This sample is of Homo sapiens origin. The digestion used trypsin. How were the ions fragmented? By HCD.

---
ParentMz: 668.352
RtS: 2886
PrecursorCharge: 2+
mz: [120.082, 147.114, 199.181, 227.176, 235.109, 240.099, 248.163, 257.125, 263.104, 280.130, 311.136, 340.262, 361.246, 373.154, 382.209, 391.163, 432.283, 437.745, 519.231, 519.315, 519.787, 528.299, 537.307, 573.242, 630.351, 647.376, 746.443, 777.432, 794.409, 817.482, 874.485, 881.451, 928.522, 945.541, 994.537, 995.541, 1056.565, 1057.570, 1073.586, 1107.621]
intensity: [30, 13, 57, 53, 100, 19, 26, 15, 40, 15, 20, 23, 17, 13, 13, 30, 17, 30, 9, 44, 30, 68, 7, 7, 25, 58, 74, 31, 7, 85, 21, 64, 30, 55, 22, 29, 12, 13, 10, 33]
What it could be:
1) N(deam)FQQAVQSALTK	0.99
PTMs: deamidation on N1
Elemental formula: C58H94N16O20
Matched intensity: 61%
Backbone bonds with an ion: 10 of 11
Protein: Apoptosis-stimulating of p53 protein 2 (TP53BP2, Q13625)
Species: Homo sapiens
Measured neutral mass: 1334.689 Da
Fragment ions: 120.082: imm(F), 147.114: y1, 235.109: a2, 248.163: y2, 257.125: internal QQ, 263.104: b2, 361.246: y3, 373.154: b3-H2O, 391.163: b3, 432.283: y4, 519.315: y5, 528.299: y10-H2O 2+, 537.307: y10 2+, 630.351: y6-NH3, 647.376: y6, 746.443: y7, 817.482: y8, 928.522: y9-NH3, 945.541: y9, 1056.565: y10-NH3, 1057.570: y10-NH3 iso1